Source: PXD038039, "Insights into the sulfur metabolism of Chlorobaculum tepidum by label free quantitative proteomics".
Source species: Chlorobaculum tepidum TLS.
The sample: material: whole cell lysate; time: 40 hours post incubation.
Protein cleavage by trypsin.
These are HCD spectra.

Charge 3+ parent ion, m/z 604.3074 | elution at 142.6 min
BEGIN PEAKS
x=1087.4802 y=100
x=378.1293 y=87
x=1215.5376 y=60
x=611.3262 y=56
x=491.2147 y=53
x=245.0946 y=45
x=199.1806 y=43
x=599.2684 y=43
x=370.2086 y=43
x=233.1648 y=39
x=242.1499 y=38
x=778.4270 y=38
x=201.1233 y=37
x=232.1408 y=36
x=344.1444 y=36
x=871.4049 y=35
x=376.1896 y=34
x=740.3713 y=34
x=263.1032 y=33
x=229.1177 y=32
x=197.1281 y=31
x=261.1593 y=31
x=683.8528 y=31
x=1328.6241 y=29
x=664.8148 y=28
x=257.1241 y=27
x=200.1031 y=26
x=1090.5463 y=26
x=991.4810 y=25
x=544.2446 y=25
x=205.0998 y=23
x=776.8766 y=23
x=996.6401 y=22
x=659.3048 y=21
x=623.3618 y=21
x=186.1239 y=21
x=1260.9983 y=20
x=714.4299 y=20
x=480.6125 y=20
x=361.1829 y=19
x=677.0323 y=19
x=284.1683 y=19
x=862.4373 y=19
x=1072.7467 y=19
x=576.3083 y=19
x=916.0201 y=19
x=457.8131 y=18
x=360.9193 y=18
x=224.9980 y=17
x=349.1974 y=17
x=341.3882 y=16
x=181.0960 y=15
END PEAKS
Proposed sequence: IGAQLIQSEMEHLEGR
Reliability: 0.99
Chemical formula: C76H127N23O26S; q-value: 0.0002; From protein: Probable chaperone protein ClpB 1 (clpB1, Q8KG79); Precursor neutral mass: 1809.900 Da; Peptide ends: one end was not made by the enzyme; Residues whose order the peaks leave open: I1-A3, S8-E9, H12-L13, G15-R16
Peak assignments:
y2 232.14
y3 361.18
y3^2 181.10
y5 611.33
y6 740.37
y7 871.40
y9 1087.48
y9^2 544.24
y10 1215.54
y11 1328.62
y11^2 664.81
b3 242.15
b4 370.21
y10-H2O^2 599.27
y13-NH3^2 776.88
internal GAQ 257.12